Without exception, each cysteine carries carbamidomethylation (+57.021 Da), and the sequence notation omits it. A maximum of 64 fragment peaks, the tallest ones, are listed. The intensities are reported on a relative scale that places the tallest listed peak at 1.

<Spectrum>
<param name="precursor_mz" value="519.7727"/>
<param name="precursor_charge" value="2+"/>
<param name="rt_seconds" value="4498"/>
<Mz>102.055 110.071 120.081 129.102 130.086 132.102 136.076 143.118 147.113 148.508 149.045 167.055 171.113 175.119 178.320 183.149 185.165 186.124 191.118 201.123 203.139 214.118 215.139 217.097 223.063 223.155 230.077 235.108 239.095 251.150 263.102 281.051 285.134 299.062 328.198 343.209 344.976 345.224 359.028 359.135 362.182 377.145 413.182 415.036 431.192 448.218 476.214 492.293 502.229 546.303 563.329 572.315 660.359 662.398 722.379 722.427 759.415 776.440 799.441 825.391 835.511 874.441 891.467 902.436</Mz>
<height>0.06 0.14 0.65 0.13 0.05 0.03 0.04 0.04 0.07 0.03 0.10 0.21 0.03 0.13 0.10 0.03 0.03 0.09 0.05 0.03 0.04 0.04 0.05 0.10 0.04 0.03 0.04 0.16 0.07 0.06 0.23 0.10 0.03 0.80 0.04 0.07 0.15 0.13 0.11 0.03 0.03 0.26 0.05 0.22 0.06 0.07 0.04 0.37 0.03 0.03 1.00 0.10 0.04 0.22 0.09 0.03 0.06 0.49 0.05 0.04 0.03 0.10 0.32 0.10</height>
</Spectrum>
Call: FDNVAFGLR [very strong]
Mods: none; Calculated mass: 1037.5294 Da; Explained intensity: 56%; Backbone bonds with an ion: 7 of 8; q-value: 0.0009; Measured neutral mass: 1037.531 Da; Order taken from the database: G7-L8
Annotated peaks: imm. F = 120.081, int. VA-28 = 143.118, int. VA = 171.113, y1 = 175.119, int. NV-28 = 186.124, int. NV = 214.118, int. DN = 230.077, a2 = 235.108, b2 = 263.102, y3-17 = 328.198, y3 = 345.224, b3-18 = 359.135, b3 = 377.145, a4 = 448.218, b4 = 476.214, y4 = 492.293, y5-17 = 546.303, y5 = 563.329, y6 = 662.398, y7-17 = 759.415, y7 = 776.440, y8-17 = 874.441, y8 = 891.467

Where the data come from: The sample: organism: Homo sapiens; method: Orbitrap Fusion Lumos, trypsin digest, EThcD. Proteins were digested with trypsin. These are HCD spectra.